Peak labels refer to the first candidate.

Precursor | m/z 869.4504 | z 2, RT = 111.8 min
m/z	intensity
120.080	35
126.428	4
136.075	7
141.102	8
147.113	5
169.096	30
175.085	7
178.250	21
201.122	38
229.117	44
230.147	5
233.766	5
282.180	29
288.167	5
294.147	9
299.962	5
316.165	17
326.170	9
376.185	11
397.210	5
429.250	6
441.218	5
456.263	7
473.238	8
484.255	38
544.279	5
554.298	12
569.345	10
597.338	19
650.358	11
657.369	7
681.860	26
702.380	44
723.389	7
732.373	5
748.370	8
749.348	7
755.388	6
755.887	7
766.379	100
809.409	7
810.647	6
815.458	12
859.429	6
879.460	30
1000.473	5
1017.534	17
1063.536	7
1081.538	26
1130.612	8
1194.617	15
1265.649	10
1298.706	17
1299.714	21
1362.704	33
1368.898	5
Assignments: 147.113 = y1 +K, 294.147 = y2 +M(ox), 441.218 = y3 +F, 554.298 = y4 +L, 766.379 = y6 +PD, 879.460 = y7 +I, 1081.538 = y8 +W(ox), 1194.617 = y9 +L, 1265.649 = y10 +A, 1362.704 = y11 +P, 681.860 = y11^2, 755.388 = y12^2 +F, 229.117 = b2 +DL, 376.185 = b3 +F, 473.238 = b4 +P, 544.279 = b5 +A, 657.369 = b6 +L, 859.429 = b7 +W(ox), 230.147 = y2-CH4SO, 702.380 = y6-CH4SO, 748.370 = y6-H2O, 749.348 = y6-NH3, 815.458 = y7-CH4SO, 1017.534 = y8-CH4SO, 1063.536 = y8-H2O, 1298.706 = y11-CH4SO, 723.389 = y12-CH4SO^2, 201.122 = a2, 141.102 = internal-PA-CO, 169.096 = internal-PA, 282.180 = internal-PAL, 288.167 = internal-LW(ox)-CO, 316.165 = internal-LW(ox), 326.170 = internal-IPD, 429.250 = internal-LW(ox)I, 484.255 = internal-PALW(ox), 597.338 = internal-PALW(ox)I, 120.080 = imm F, 755.887 = y12^2 iso1, 1299.714 = y11-CH4SO iso1
Potential peptides:
  DLFPALW(ox)IPDLFM(ox)K | 0.90
Elemental formula: C85H124N16O21S
Mass error: +0.9 ppm
Matched intensity: 86%
Backbone bonds with an ion: 11 of 13
Residues the ladder does not order: D1-L2, P9-D10

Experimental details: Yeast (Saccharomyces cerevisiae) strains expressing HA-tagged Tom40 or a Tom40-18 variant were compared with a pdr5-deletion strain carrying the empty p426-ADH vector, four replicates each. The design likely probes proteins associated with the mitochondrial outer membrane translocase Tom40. Experimental condition: organism: Saccharomyces cerevisiae. Peptides were produced with trypsin as the protease. Fragmented using HCD.